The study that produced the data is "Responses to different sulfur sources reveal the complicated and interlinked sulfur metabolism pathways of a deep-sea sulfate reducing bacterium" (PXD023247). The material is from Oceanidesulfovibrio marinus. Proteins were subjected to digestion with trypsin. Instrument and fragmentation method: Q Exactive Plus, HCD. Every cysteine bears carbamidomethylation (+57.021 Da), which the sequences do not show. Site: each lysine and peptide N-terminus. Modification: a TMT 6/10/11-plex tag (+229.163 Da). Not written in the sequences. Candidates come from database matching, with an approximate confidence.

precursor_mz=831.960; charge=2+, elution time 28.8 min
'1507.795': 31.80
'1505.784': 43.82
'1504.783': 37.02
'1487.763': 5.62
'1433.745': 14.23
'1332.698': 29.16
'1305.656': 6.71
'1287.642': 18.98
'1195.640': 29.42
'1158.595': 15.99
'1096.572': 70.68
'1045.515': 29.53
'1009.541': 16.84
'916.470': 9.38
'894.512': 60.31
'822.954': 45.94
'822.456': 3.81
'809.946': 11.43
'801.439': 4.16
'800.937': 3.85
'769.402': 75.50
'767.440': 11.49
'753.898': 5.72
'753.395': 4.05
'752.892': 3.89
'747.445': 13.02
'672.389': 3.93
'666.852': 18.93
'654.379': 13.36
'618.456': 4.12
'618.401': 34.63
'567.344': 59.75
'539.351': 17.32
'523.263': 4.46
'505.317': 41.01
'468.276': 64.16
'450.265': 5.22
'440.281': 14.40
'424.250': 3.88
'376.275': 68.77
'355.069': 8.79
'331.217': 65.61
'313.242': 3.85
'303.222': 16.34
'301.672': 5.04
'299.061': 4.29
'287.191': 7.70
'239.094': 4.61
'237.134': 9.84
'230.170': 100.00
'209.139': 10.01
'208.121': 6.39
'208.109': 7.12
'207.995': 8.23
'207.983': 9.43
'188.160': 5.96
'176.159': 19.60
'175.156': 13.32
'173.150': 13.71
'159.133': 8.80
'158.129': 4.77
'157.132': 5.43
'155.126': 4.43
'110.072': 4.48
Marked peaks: 376.275 y1 +K, 505.317 y2 +E, 618.401 y3 +I, 747.445 y4 +E, 894.512 y5 +F, 1009.541 y6 +D, 1096.572 y7 +S, 1195.640 y8 +V, 1332.698 y9 +H, 666.852 y9^2, 331.217 b1 +T, 468.276 b2 +H, 567.344 b3 +V, 654.379 b4 +S, 769.402 b5 +D, 916.470 b6 +F, 1045.515 b7 +E, 523.263 b7^2, 1158.595 b8 +I, 1287.642 b9 +E, 450.265 b2-H2O, 303.222 a1, 440.281 a2, 539.351 a3, 822.954 precursor-H2O^2, 209.139 int(HV-CO), 237.134 int(HV), 110.072 imm(H), 230.170 whole tag
Candidate sequences:
- THVSDFEIEK: 99%
Formula: C69[13C]8H121N15[15N]2O23
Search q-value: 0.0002
From protein: Glutamine synthetase (DQK91_03950, A0A6P1ZJN8)
Protein positions: 434-443
Organism: Oceanidesulfovibrio marinus
Order not fixed by the main ion series: none